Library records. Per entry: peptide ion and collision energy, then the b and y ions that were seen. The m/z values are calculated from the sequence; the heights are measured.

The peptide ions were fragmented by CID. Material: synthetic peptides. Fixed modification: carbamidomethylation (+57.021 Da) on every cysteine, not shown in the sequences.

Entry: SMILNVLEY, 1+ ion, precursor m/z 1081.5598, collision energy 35
332.164 : 1 b3+
445.248 : 2 b4+
559.291 : 4 b5+
637.319 : 5 y5+
658.359 : 47 b6+
750.403 : 6 y6+
771.443 : 29 b7+
863.487 : 3 y7+
900.486 : 100 b8+

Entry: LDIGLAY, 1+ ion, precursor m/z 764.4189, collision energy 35
229.118 : 2 b2+
253.118 : 1 y2+
342.202 : 6 b3+
399.224 : 13 b4+
423.224 : 7 y4+
512.308 : 47 b5+
536.308 : 11 y5+
583.345 : 100 b6+
651.335 : 2 y6+

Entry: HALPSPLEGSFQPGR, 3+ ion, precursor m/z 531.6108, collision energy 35
175.119 : 2 y1+
229.130 : 4 y4++
232.140 : 1 y2+
302.166 : 27 b6++
322.187 : 5 b3+
329.193 : 95 y3+
346.180 : 4 y6++
358.708 : 24 b7++
374.690 : 12 y7++
423.229 : 55 b8++
439.212 : 22 y8++
451.740 : 25 b9++
457.252 : 43 y4+
495.754 : 50 y9++
506.272 : 23 b5+
544.280 : 6 y10++
568.790 : 15 b11++
587.796 : 1 y11++
604.320 : 34 y5+
632.820 : 100 b12++
636.323 : 3 y12++
681.346 : 2 b13++
691.352 : 17 y6+
709.857 : 2 b14++
716.409 : 27 b7+
748.374 : 38 y7+
845.452 : 17 b8+
877.416 : 9 y8+
902.473 : 4 b9+
989.505 : 10 b10+
990.500 : 3 y9+
1136.573 : 2 b11+

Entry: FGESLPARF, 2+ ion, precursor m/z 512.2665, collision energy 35
205.097 : 7 b2+
245.642 : 2 y4++
322.187 : 2 y2+
334.140 : 11 b3+
393.224 : 2 y3+
410.222 : 2 y7++
421.172 : 9 b4+
429.727 : 8 b8++
438.732 : 1 y8++
490.277 : 100 y4+
534.256 : 27 b5+
603.361 : 11 y5+
690.393 : 19 y6+
819.436 : 4 y7+
858.447 : 2 b8+
876.457 : 3 y8+

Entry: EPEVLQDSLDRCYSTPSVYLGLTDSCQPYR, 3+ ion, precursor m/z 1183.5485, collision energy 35
338.182 : 1 y2+
435.235 : 15 y3+
563.294 : 8 y4+
568.298 : 3 b5+
641.817 : 3 b11++
655.314 : 4 y11++
696.356 : 2 b6+
723.324 : 11 y5+
736.846 : 8 y12++
786.380 : 1 y13++
803.364 : 3 b13++
810.356 : 30 y6+
811.383 : 11 b7+
829.896 : 2 y14++
846.880 : 2 b14++
878.422 : 57 y15++
897.404 : 7 b15++
898.415 : 3 b8+
925.383 : 38 y7+
928.946 : 11 y16++
945.931 : 2 b16++
972.462 : 8 y17++
989.447 : 5 b17++
1011.499 : 8 b9+
1026.431 : 62 y8+
1038.981 : 14 b18++
1053.994 : 5 y18++
1120.512 : 21 b19++
1126.526 : 6 b10+
1134.009 : 8 y19++
1139.515 : 29 y9+
1196.536 : 100 y10+
1205.565 : 5 b21++
1212.060 : 5 y20++
1262.107 : 18 b22++
1269.573 : 7 y21++
1282.627 : 4 b11+
1309.620 : 34 y11+
1312.631 : 11 b23++
1326.115 : 3 y22++
1370.145 : 19 b24++
1413.661 : 6 b25++
1427.145 : 15 y24++
1442.658 : 3 b12+
1472.684 : 63 y12+
1491.174 : 5 y25++
1493.676 : 6 b26++
1547.716 : 12 y26++
1557.705 : 26 b27++
1571.752 : 5 y13+
1597.250 : 3 y27++
1605.721 : 9 b13+
1658.784 : 4 y14+
1661.771 : 2 y28++
1687.763 : 13 b29++
1692.753 : 6 b14+
1755.837 : 36 y15+
1793.801 : 23 b15+
1856.885 : 5 y16+
1943.917 : 3 y17+

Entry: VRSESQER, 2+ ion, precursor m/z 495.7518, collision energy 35
175.119 : 52 y1+
236.629 : 1 b4++
256.177 : 16 b2+
280.145 : 3 b5++
304.162 : 9 y2+
343.209 : 8 b3+
344.175 : 3 b6++
368.167 : 2 y6++
408.696 : 8 b7++
432.220 : 11 y3+
446.218 : 13 y7++
472.251 : 70 b4+
519.252 : 65 y4+
559.283 : 14 b5+
648.295 : 13 y5+
687.342 : 32 b6+
735.327 : 100 y6+
816.385 : 92 b7+

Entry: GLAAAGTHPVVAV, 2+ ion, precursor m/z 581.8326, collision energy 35
171.113 : 3 b2+
189.123 : 10 y2+
242.150 : 5 b3+
288.192 : 8 y3+
313.187 : 6 b4+
384.224 : 14 b5+
425.743 : 1 y9++
438.240 : 4 b10++
441.246 : 4 b6+
461.261 : 2 y10++
484.313 : 8 y5+
487.775 : 39 b11++
496.780 : 10 y11++
523.293 : 100 b12++
542.293 : 4 b7+
553.322 : 7 y12++
621.372 : 5 y6+
679.352 : 9 b8+
722.420 : 5 y7+
776.405 : 1 b9+
779.441 : 27 y8+
850.478 : 16 y9+
875.473 : 27 b10+
921.515 : 6 y10+
974.542 : 58 b11+
992.552 : 4 y11+
1045.579 : 12 b12+

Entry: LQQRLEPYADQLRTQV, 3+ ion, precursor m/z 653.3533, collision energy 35
242.150 : 6 b2+
246.145 : 4 y2+
252.150 : 2 y4++
347.193 : 7 y3+
370.208 : 3 b3+
372.722 : 6 y6++
384.722 : 15 b6++
430.235 : 5 y7++
433.248 : 7 b7++
465.754 : 6 y8++
503.294 : 49 y4+
514.780 : 36 b8++
526.310 : 6 b4+
547.285 : 6 y9++
550.298 : 69 b9++
595.812 : 77 y10++
607.812 : 77 b10++
616.378 : 60 y5+
639.394 : 18 b5+
671.841 : 64 b11++
716.875 : 4 y12++
728.383 : 83 b12++
744.436 : 21 y6+
768.436 : 76 b6+
794.926 : 6 y13++
806.434 : 88 b13++
856.958 : 56 b14++
858.955 : 28 y14++
859.463 : 58 y7+
865.489 : 6 b7+
920.987 : 100 b15++
922.984 : 8 y15++
930.500 : 23 y8+
1028.552 : 10 b8+
1093.564 : 3 y9+
1099.589 : 7 b9+
1190.616 : 8 y10+
1214.616 : 2 b10+

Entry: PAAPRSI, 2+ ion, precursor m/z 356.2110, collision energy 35
169.097 : 49 b2+
240.134 : 33 b3+
247.148 : 2 b5++
272.166 : 1 y5++
290.664 : 2 b6++
472.288 : 68 y4+
543.325 : 100 y5+
614.362 : 44 y6+